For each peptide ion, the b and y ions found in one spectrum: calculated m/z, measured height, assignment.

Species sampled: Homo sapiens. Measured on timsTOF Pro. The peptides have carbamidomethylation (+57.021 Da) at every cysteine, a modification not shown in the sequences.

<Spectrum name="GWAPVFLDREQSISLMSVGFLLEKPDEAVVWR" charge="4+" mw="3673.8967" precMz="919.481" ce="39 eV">
<mass>244.108 486.251 559.335 750.386 879.483 971.495 1088.577 1099.589 1341.716</mass>
<int>716 621 999 635 688 149 567 878 716</int>
<annotation>"b2" "y8(2+)" "y4" "b13(2+)" "y15(2+)" "y8" "y19(2+)" "y9" "y11"</annotation>
</Spectrum>

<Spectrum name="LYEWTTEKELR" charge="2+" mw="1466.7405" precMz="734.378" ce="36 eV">
<mass>277.155 406.197 545.341 876.479 1062.558 1180.552 1191.600</mass>
<int>244 999 719 463 585 256 451</int>
<annotation>"b2" "b3" "y4" "y7" "y8" "b9" "y9"</annotation>
</Spectrum>

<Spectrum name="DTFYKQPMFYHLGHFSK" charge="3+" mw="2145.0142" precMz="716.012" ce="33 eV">
<mass>234.145 364.150 381.213 413.222 494.754 518.272 527.214 568.288 575.294 579.768 655.309 661.300 682.334 688.378 746.364 783.367 786.371 810.411 825.437 883.411 956.946 965.477 988.500 1000.462 1011.460 1135.568 1321.592 1363.662 1571.735</mass>
<int>398 694 583 546 999 574 92 426 426 342 185 620 684 370 83 120 185 370 333 379 296 462 194 83 194 537 518 194 111</int>
<annotation>"y2" "b3" "y3" "y7(2+)" "y8(2+)" "y4" "b4" "y9(2+)" "y5" "b9(2+)" "b5" "b10(2+)" "y11(2+)" "y6" "y12(2+)" "b6" "b12(2+)" "y13(2+)" "y7" "b14(2+)" "b15(2+)" "y15(2+)" "y8" "b16(2+)" "b8" "y9" "b10" "y11" "b12"</annotation>
</Spectrum>

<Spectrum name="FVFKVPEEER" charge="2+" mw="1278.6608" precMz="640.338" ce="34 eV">
<mass>247.144 433.204 758.368 886.463 1033.531 1132.600</mass>
<int>999 835 643 534 821 123</int>
<annotation>"b2" "y3" "y6" "y7" "y8" "y9"</annotation>
</Spectrum>